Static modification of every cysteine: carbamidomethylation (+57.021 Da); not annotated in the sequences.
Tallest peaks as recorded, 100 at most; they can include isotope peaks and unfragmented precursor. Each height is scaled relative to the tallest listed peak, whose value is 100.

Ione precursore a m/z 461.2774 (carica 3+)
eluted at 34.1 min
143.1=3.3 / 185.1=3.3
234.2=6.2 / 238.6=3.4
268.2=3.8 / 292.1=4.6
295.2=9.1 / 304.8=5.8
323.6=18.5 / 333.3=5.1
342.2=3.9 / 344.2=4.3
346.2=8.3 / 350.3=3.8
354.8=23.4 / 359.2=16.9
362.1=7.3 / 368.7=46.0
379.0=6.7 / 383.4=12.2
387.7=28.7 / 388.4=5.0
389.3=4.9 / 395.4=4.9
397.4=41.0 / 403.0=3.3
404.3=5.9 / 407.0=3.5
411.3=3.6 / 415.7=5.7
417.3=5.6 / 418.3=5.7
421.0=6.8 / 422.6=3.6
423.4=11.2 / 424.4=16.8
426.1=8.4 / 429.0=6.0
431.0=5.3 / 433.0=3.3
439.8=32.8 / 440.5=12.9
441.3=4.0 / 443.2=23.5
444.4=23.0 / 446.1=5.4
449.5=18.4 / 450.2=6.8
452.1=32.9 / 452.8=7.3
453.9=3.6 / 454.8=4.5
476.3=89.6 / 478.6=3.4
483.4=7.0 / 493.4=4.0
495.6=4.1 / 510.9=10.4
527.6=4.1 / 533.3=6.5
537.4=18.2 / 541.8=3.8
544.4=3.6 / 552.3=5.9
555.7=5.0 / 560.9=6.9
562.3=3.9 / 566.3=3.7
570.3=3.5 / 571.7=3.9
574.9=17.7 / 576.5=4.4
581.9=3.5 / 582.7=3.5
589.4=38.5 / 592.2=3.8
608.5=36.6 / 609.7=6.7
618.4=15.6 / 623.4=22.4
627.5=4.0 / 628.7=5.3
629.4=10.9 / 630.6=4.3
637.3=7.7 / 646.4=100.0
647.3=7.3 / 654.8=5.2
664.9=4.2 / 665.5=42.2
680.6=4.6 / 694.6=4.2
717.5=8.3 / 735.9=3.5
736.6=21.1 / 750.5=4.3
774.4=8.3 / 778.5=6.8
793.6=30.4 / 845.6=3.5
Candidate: KPVVLAGAGINQSK - 99%
Modified residues: none | Elemental formula: C61H108N18O18 | Theoretical neutral mass: 1380.8089 Da | Mass error: +1.1 ppm | Matched intensity: 54% | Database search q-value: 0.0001 | Source protein: Acetolactate synthase (ilvB, A0A0H3K9N7) | Organism: Staphylococcus aureus | Measured neutral mass: 1380.810 Da
Peak assignments:
646.4: y6
476.3: y4
368.7: b8²⁺
665.5: b7
397.4: b9²⁺
589.4: y5
608.5: b6
793.6: b9
387.7: y8²⁺
736.6: b8
537.4: b5
574.9: b12²⁺
359.2: y7²⁺
424.4: b4
618.4: b13²⁺ or y13-H2O²⁺
423.4: y9²⁺
629.4: y6-NH3
510.9: b11²⁺
295.2: y5²⁺
717.5: y7
774.4: y8
647.3: y6 iso1
234.2: y2
344.2: y3-H2O
630.6: y6-NH3 iso1

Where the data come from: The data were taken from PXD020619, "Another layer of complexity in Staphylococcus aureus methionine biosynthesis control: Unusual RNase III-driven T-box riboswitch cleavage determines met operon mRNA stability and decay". Species sampled: Staphylococcus aureus subsp. aureus str. Newman. Proteins were cut into peptides with trypsin. Dissociation method: CID. Fragments were measured at unit resolution, so match them within 0.5 m/z.